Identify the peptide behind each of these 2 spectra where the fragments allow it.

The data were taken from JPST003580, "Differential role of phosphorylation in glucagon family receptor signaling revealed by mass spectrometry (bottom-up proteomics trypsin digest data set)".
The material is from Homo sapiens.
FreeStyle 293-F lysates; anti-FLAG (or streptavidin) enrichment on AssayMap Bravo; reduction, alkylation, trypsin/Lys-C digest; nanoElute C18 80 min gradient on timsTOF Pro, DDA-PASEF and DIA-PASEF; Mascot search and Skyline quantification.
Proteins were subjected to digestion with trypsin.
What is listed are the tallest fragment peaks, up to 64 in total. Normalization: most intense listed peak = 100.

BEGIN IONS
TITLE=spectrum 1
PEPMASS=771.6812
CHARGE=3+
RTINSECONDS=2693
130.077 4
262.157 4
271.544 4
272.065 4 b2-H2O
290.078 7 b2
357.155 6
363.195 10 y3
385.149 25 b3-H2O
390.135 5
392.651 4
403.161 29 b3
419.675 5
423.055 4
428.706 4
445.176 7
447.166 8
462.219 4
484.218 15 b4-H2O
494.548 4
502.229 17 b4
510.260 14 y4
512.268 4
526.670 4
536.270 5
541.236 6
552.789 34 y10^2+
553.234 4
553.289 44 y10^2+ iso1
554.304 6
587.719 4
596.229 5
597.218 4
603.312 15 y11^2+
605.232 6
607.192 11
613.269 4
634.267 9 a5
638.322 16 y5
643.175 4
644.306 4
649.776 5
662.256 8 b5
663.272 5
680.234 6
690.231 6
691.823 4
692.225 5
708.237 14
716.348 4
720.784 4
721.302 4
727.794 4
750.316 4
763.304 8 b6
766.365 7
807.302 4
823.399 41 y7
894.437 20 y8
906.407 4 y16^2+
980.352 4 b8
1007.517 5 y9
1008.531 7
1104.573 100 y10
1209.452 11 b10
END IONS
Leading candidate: EC(+57.02)LVC(+57.02)TGC(+57.02)QTPLAGQQFTSR, 99%
Backbone bonds with an ion: 14 of 19; Source protein: Four and a half LIM domains protein 3 (FHL3, Q13643); Order not shown by the fragments: E1-C2, G7-C8, G14-Q15, T18-R20

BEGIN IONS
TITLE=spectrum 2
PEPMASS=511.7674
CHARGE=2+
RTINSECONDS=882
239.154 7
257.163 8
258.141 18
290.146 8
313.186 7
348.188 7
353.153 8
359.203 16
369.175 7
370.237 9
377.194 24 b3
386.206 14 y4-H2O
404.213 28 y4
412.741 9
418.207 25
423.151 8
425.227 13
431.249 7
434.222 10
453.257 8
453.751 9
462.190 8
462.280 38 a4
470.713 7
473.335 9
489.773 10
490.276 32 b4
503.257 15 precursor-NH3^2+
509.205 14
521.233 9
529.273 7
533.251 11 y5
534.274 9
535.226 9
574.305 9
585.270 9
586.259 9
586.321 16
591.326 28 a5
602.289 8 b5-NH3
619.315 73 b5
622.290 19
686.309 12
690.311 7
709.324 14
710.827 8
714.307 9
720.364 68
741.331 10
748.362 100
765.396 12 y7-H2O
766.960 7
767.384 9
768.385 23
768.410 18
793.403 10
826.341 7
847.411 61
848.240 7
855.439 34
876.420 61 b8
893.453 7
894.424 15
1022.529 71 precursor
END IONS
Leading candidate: (-17.03)-QKHLEAADK, 30%; something else, 70%